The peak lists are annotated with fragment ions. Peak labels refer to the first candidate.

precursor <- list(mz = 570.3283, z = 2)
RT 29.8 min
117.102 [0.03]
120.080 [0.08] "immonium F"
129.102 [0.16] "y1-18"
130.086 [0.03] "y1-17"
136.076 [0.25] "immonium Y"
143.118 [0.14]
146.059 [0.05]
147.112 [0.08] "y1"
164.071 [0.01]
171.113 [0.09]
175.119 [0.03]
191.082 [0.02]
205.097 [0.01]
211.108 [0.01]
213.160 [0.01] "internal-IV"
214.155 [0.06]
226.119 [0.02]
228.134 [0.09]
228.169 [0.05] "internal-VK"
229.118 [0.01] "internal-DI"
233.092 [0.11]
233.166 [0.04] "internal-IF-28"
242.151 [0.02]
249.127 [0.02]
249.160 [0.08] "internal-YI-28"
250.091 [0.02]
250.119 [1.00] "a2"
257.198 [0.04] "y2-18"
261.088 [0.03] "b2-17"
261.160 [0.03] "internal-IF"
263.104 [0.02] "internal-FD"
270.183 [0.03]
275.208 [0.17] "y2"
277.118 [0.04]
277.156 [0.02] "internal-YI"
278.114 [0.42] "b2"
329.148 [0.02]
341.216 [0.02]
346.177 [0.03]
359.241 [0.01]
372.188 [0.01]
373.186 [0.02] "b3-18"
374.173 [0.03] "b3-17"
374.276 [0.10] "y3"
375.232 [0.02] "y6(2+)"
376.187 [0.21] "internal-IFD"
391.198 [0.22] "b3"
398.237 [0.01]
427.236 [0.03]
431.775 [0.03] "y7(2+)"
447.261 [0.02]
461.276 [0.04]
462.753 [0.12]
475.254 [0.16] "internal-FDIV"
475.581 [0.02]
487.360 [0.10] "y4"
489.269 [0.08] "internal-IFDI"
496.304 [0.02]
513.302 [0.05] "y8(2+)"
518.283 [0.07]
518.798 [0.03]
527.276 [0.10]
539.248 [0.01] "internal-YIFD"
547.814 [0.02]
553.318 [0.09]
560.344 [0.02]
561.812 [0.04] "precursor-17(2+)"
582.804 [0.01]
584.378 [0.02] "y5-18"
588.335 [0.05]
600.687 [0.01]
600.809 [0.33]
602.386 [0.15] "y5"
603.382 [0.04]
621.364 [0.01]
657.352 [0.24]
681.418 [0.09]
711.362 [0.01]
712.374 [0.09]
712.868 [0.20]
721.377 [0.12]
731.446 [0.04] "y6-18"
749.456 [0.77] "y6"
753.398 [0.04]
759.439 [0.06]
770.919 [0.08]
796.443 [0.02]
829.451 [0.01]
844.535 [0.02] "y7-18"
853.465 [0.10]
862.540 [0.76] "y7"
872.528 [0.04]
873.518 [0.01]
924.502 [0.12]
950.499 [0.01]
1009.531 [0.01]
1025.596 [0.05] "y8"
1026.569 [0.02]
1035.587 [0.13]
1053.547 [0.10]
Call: NYIFDIVKK
Certainty: near certain, 99%
Other candidates: none
Chemical formula: C55H86N12O14
Error: +3.0 ppm
Cleavages seen: 8 of 8
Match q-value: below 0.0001
Source protein: Histidine--tRNA ligase (hisS, F0RHN2)
Protein's organism: Cellulophaga lytica
Measured neutral mass: 1138.642 Da
Order not fixed by the main ion series: none
Probably mixed in: GLVQIFEAGDKGHALR (3+, m/z 570.99): b2 171.113, y1 175.119, b3 270.183, y3 359.241, b4 398.237, y5 553.318, y6 681.418, y7 796.443, y8 853.465, y9 924.502, y10 1053.547

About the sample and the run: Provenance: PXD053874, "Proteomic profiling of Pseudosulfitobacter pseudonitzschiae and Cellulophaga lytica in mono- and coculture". Species in the dataset: Cellulophaga lytica and Pseudosulfitobacter pseudonitzschiae. The sample: material: cells from agar colonies; medium: RMAR agar (1.2% agar). Enzyme used for proteolysis: trypsin. Instrument: Orbitrap Exploris 480, HCD.